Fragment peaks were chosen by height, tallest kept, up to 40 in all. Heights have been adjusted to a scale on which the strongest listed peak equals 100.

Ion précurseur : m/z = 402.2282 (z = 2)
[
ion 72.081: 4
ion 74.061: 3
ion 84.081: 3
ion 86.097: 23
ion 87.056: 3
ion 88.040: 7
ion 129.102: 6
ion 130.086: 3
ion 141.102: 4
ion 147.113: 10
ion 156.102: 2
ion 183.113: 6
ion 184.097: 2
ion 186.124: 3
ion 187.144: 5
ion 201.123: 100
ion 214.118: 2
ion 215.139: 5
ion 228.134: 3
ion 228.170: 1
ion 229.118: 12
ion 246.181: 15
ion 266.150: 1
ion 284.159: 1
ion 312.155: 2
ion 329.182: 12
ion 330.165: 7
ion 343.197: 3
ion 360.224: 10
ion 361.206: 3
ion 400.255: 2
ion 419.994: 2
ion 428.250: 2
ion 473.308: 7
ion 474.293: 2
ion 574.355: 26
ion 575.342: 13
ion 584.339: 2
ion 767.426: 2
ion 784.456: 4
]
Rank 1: DLTLN[Deamidated]VK - 85%
Modified residues: deamidation on N5
Calculated mass: 802.4436 Da
Intensity explained: 70%
Backbone bonds with an ion: 5 of 6
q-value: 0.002
Protein: Uncharacterized protein (NVIE_016740, A0A060HS03)
Observed mass: 802.442 Da
Residues whose order the peaks leave open: D1-L2
Fragment matches: 147.113 -> y1 | 246.181 -> y2 | 361.206 -> y3 | 474.293 -> y4 | 575.342 -> y5 | 229.118 -> b2 | 330.165 -> b3 | 129.102 -> y1-H2O | 130.086 -> y1-NH3 | 228.170 -> y2-H2O | 343.197 -> y3-H2O | 312.155 -> b3-H2O | 88.040 -> a1 | 201.123 -> a2 | 187.144 -> internal LT-CO | 215.139 -> internal LT | 72.081 -> imm. V | 74.061 -> imm. T | 84.081 -> imm. K-NH3 | 86.097 -> imm. L/I

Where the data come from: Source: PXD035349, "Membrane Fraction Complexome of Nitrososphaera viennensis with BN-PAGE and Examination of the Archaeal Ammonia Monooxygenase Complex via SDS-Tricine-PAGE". This sample is of Nitrososphaera viennensis EN76 origin. Experimental condition: strain: EN76; material: membrane fraction; medium: freshwater medium with ammonium chloride and pyruvate; setting: continuous bioreactor culture; extract: n-dodecyl-beta-D-maltoside solubilised membrane proteins, gel bands. Digestion of the proteins employed trypsin. Instrument = Q Exactive HF. The software merged each recognised isotope cluster into one peak at charge 1.